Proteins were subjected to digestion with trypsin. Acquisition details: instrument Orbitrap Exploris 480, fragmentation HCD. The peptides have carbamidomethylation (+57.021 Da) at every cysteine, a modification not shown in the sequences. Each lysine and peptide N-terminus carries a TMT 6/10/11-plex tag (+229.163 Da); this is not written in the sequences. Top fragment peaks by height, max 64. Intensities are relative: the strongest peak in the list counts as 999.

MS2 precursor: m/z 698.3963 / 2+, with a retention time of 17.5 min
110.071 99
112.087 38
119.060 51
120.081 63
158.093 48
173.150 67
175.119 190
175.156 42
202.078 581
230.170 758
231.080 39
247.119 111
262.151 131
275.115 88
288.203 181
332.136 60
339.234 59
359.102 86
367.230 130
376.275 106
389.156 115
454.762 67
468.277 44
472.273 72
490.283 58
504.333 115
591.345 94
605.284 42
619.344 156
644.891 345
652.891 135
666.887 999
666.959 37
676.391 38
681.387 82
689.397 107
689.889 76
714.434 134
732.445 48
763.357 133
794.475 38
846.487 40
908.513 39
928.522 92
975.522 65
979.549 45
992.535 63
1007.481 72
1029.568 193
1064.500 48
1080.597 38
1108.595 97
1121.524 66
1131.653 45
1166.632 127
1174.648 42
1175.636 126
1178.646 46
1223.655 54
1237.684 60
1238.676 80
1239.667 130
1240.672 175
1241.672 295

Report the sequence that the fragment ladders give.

The precursor ion at m/z 698.3963 carries charge 2+, so its neutral mass is 1394.778 Da.

y series, read from the C-terminus, beginning at water plus a proton (19.018):
y1 175.119: +156.101 = R
y2 288.203: +113.084 = L/I
y? 928.522: +640.319 = an unread stretch
y? 1029.568: +101.046 = T
Between the last y ion and the whole peptide (MH+): 366.22 = H with the terminal +229.16

b ions: N-terminus first, starting mass one proton (1.007):
b1 367.230: +366.223 = H with the terminal +229.16
b2 468.277: +101.047 = T
b? 681.387: +213.110 = a gap, perhaps G + R, or N + V
b? 794.475: +113.088 = L/I
b? 908.513: +114.038 = N
b? 979.549: +71.036 = A
b? 1108.595: +129.046 = E
Last b ion to MH+ minus water: 269.18 = a gap, perhaps L/I + R

Reading, N- to C-terminus: HT[gap 213.110]LNAELR (unresolved stretches are given as masses). Read L as L or I.

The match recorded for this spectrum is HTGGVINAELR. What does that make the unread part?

The gap of 213.110 is GGV, calculated 213.111.
The whole peptide comes to 1394.783 Da, against 1394.778 measured.

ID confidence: almost certain
Matched peaks: 110.071 [H immonium], 112.087 [R-NH3 immonium], 158.093 [y1-NH3], 175.119 [y1], 230.170 [tag ion], 288.203 [y2], 339.234 [a1], 367.230 [b1], 454.762 [b7++], 468.277 [b2], 490.283 [b8++], 681.387 [b5], 689.397 [parent-H2O++], 689.889 [parent-NH3++], 794.475 [b6], 908.513 [b7], 928.522 [y9], 979.549 [b8], 1029.568 [y10], 1080.597 [a9], 1108.595 [b9]